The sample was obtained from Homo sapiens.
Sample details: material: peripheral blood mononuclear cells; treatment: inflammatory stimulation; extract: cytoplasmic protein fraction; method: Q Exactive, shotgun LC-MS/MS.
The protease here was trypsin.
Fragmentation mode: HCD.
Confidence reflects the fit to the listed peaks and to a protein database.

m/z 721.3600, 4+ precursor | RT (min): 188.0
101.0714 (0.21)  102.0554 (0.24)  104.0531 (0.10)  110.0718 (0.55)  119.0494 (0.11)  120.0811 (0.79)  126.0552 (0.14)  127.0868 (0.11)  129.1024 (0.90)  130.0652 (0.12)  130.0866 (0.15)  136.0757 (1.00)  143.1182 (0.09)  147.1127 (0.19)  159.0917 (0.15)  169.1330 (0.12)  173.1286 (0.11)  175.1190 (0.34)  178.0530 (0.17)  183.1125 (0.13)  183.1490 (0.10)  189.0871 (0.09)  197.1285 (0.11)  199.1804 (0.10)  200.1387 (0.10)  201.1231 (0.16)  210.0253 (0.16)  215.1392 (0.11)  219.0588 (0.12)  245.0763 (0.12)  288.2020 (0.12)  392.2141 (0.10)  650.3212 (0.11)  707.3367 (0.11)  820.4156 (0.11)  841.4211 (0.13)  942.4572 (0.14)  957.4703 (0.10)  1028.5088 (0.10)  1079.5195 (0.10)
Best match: ESPPPSKTSAAAQLDELMAHLTEMQAK as its M+1 isotope
Chance of being right: 60%
Neutral mass: 2881.411 Da (M+1 peak)
Fragment annotation: 101.0714 = immonium Q, 102.0554 = a1, 104.0531 = immonium M, 110.0718 = immonium H, 129.1024 = y1-H2O, 130.0866 = y1-NH3, 147.1127 = y1, 189.0871 = a2, 200.1387 = y2-H2O, 201.1231 = y2-NH3, 707.3367 = y6, 820.4156 = y7, 957.4703 = y8, 1028.5088 = y9, 1079.5195 = b21-NH3²⁺